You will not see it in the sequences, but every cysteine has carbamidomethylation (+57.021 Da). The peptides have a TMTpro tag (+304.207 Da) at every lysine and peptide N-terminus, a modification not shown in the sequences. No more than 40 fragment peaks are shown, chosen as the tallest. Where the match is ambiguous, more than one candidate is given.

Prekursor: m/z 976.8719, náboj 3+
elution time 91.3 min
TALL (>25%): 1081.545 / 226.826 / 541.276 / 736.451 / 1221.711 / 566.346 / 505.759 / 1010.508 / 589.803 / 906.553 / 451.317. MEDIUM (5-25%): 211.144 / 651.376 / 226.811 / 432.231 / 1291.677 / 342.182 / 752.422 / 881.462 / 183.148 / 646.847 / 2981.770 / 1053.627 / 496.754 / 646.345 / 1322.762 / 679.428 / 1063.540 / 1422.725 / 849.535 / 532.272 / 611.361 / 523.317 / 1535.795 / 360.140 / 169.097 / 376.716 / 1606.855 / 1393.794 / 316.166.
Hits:
#1 AFQTEEAPLMIATPAFGLGIDK (99%)
Mods: only the fixed ones
Chemical formula: C122[13C]14H216N26[15N]4O38S
Calculated monoisotopic mass: 2927.5964 Da
Share of listed intensity explained: 67%
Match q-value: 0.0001
From protein: ATP-dependent DNA helicase RecQ (recQ, Q6MP76)
Taxon: Bdellovibrio bacteriovorus
Observed mass: 2927.594 Da
Residues whose order the peaks leave open: A1-F2, P8-L9, P14-A15
What each peak is: 169.097 [int. AP] | 183.148 [int. PL-CO] | 211.144 [int. PL] | 316.166 [int. MIA] | 342.182 [int. PLM] | 360.140 [int. TEE] | 451.317 [y1] | 523.317 [b2] | 566.346 [y2] | 611.361 [y9++] | 651.376 [b3] | 679.428 [y3] | 736.451 [y4] | 752.422 [b4] | 849.535 [y5] | 881.462 [b5] | 906.553 [y6] | 1010.508 [b6] | 1053.627 [y7] | 1063.540 [b7-H2O] | 1081.545 [b7] | 1221.711 [y9] | 1291.677 [b9] | 1322.762 [y10] | 1393.794 [y11] | 1422.725 [b10] | 1535.795 [b11] | 1606.855 [b12]

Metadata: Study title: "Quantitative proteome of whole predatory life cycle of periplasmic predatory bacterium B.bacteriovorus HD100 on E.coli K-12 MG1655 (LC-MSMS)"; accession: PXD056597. The sample is from Bdellovibrio bacteriovorus HD100. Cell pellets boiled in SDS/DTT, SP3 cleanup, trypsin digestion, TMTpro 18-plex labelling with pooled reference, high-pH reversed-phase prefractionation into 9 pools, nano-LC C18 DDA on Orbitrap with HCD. Sample conditions: strain: HD100 and K-12 MG1655; material: cell pellet; genotype: wild type; medium: Ca/HEPES buffer. Cleaved with trypsin. MS/MS acquired on Orbitrap Fusion Lumos.